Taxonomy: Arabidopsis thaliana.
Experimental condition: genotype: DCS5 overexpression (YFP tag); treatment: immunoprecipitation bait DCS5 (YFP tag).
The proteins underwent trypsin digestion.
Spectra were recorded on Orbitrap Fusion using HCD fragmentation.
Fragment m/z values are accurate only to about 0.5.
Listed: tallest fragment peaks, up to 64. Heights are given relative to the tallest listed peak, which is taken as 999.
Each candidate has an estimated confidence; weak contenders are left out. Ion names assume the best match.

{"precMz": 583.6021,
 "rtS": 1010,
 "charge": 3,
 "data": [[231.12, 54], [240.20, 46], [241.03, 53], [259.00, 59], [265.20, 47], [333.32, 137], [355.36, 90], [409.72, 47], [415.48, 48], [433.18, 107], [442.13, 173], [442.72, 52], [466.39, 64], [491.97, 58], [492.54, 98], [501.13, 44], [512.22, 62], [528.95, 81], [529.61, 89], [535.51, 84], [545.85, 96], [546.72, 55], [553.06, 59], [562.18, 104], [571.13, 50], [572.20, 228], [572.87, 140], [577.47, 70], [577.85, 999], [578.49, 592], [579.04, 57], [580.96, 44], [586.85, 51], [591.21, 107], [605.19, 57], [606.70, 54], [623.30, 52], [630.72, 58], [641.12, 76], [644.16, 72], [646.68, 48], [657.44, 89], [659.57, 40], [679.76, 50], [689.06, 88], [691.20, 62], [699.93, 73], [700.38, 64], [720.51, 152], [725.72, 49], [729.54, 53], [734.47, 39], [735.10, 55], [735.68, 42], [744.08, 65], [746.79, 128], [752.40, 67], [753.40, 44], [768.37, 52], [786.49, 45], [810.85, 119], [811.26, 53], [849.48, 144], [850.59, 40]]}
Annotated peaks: 333.32 (y3 +SVK) | 591.21 (y5 +EE) | 720.51 (y6 +E) | 849.48 (y7 +E) | 689.06 (y11++) | 810.85 (y13++ +EN) | 786.49 (b6) | 577.85 (precursor-H2O+++) | 850.59 (y7 13C)
Proposed sequence: EENREKNEEEESVK (confidence 0.99)
Mods: none | Monoisotopic mass: 1747.7861 Da | Cleavages seen: 7 of 13 | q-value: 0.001 | Precursor neutral mass: 1747.784 Da | Order not shown by the fragments: E2-N3, R4-K6, S12-K14